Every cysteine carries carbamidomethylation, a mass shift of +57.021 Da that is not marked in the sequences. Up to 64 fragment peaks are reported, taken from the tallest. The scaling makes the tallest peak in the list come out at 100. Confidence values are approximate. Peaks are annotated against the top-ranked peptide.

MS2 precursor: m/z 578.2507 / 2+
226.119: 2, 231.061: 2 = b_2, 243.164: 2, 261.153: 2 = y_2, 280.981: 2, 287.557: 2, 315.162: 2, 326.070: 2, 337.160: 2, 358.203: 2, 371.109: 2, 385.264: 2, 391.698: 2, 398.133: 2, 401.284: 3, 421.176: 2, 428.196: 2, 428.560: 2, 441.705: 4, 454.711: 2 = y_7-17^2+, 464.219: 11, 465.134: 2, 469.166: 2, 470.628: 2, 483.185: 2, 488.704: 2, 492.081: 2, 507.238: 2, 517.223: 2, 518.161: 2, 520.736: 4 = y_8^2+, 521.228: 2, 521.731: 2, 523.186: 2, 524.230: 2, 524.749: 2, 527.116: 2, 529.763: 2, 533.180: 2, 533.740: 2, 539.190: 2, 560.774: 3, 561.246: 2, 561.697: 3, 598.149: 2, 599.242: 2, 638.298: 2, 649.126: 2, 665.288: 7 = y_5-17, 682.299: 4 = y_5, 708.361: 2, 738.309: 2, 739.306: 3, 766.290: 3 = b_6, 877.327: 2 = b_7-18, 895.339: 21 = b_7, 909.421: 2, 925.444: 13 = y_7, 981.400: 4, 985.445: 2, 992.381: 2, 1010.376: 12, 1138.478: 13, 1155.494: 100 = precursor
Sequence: DDSRYEENK
Match probability: 0.99
Could also be: none close
Modified residues: none
Molecular formula: C46H70N14O21
Precursor error: +2.5 ppm
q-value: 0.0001
From protein: NADH-quinone oxidoreductase (nuoG, A0A0H3C8S6)

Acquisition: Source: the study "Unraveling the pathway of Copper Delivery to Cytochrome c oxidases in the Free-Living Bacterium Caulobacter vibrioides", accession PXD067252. Sample source (organism): Caulobacter vibrioides NA1000. Digestion enzyme: trypsin. Spectrometer: timsTOF Pro.